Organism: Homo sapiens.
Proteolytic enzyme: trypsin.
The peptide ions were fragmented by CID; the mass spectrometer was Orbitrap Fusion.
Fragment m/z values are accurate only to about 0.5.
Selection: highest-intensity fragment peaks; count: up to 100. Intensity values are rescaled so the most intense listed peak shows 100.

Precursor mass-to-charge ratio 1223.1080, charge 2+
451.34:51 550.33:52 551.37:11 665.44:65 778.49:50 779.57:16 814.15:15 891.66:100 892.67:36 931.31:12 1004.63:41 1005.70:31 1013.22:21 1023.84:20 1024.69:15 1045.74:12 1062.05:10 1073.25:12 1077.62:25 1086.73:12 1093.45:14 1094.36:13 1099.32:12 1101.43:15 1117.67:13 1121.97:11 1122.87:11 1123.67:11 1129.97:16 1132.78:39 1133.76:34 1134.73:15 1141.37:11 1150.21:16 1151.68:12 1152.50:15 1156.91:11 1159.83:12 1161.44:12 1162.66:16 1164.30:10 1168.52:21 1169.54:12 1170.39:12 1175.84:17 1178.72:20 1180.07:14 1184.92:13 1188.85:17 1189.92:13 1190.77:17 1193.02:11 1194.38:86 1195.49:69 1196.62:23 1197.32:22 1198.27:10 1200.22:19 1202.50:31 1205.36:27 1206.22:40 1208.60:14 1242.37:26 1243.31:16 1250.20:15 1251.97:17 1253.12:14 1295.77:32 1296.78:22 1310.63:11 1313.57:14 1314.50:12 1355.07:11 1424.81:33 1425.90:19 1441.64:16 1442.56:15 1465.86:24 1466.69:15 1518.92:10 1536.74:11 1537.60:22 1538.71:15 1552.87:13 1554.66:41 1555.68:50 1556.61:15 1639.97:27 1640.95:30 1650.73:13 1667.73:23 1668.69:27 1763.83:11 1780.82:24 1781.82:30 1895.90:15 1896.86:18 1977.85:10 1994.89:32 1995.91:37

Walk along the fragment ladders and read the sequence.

The precursor at m/z 1223.1080, charge 2+, has a neutral mass of 2444.201 Da.

Start at 19.018 (water plus a proton) and follow the y series from the C-terminus:
y1 451.34: +432.32 = K(+304.21)
y2 550.33: +98.99 = V
y3 665.44: +115.11 = D
y4 778.49: +113.05 = L/I
y5 891.66: +113.17 = L/I
y6 1004.63: +112.97 = L/I
y7 1132.78: +128.15 = Q
y8 1295.77: +162.99 = Y
y9 1424.81: +129.04 = E
y10 1552.87: +128.06 = Q
y11 1639.97: +87.10 = S
From: last y ion; to: whole peptide (MH+); difference: 805.24 = a stretch that the mass alone does not identify

The b series is read from the N-terminus and starts from a proton (1.007):
b ion 1313.57: +1312.56 = a stretch that the mass alone does not identify
b ion 1441.64: +128.07 = Q
b ion 1554.66: +113.02 = L/I
b ion 1667.73: +113.07 = L/I
b ion 1780.82: +113.09 = L/I
b ion 1895.90: +115.08 = D
b ion 1994.89: +98.99 = V
How far from the last b ion to MH+ minus water? 432.31 = K(+304.21)

What the steps support is {805.24}SQEYQLLLDVK[TMTpro]; they leave the rest open. Any L could be I.

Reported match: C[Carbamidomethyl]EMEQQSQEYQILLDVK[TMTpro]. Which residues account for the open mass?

C[Carbamidomethyl]EMEQQ weighs 805.273, for the gap of 805.24.
Its calculated mass is 2444.189 Da, and the precursor gives 2444.201.

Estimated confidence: very strong
Fragment assignments: y1 = 451.34, y2 = 550.33, y2 isotope = 551.37, y3 = 665.44, y4 = 778.49, y4 isotope = 779.57, y5 = 891.66, y5 isotope = 892.67, y6 = 1004.63, y6 isotope = 1005.70, y14²⁺ = 1013.22, y7 = 1132.78, y7 isotope = 1133.76, y8 = 1295.77, y8 isotope = 1296.78, b10 = 1313.57, b10 isotope = 1314.50, y9 = 1424.81, y9 isotope = 1425.90, b11 = 1441.64, b11 isotope = 1442.56, b12-NH3 = 1537.60, b12-NH3 isotope = 1538.71, y10 = 1552.87, b12 = 1554.66, y11 = 1639.97, y11 isotope = 1640.95, b13-NH3 = 1650.73, b13 = 1667.73, b13 isotope = 1668.69, b14-NH3 = 1763.83, b14 = 1780.82, b14 isotope = 1781.82, b15 = 1895.90, b15 isotope = 1896.86, b16-NH3 = 1977.85, b16 = 1994.89, b16 isotope = 1995.91